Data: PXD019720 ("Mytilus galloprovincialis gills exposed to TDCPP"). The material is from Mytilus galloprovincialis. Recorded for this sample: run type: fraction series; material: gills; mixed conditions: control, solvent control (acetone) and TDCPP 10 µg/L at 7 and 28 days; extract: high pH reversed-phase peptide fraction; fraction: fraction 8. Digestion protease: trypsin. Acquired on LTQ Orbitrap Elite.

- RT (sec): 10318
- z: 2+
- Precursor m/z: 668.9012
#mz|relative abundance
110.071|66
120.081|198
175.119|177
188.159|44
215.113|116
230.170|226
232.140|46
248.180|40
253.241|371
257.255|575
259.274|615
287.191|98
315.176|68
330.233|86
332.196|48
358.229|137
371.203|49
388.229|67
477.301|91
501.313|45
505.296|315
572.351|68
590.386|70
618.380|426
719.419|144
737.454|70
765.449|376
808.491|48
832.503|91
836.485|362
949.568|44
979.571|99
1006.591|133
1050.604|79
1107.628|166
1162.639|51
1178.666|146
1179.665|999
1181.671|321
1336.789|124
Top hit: [TMT6plex]-GAFIFAIGVGR
Reliability: almost certain, 99%
Modifications: a TMT 6/10/11-plex tag on the N-terminus
Theoretical neutral mass: 1335.7866 Da
Intensity explained: 53%
Backbone bonds with an ion: 10 of 10
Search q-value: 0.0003
From protein: VWFA domain-containing protein (MGAL_10B052808, A0A8B6CB10)
Protein positions: 179-189
Protein's organism: Mytilus galloprovincialis
Labelled peaks: y1 at 175.12 | y2 at 232.14 | y4 at 388.23 | y5 at 501.31 | y6 at 572.35 | y7 at 719.42 | y8 at 832.50 | y9 at 979.57 | y10 at 1050.60 | b1 at 287.19 | b2 at 358.23 | b3 at 505.30 | b4 at 618.38 | b5 at 765.45 | b6 at 836.49 | b7 at 949.57 | b8 at 1006.59 | y2-NH3 at 215.11 | y4-NH3 at 371.20 | a2 at 330.23 | a3 at 477.30 | a4 at 590.39 | a5 at 737.45 | a6 at 808.49 | precursor at 1336.79 | internal AFI at 332.20 | imm. F at 120.08 | whole tag at 230.17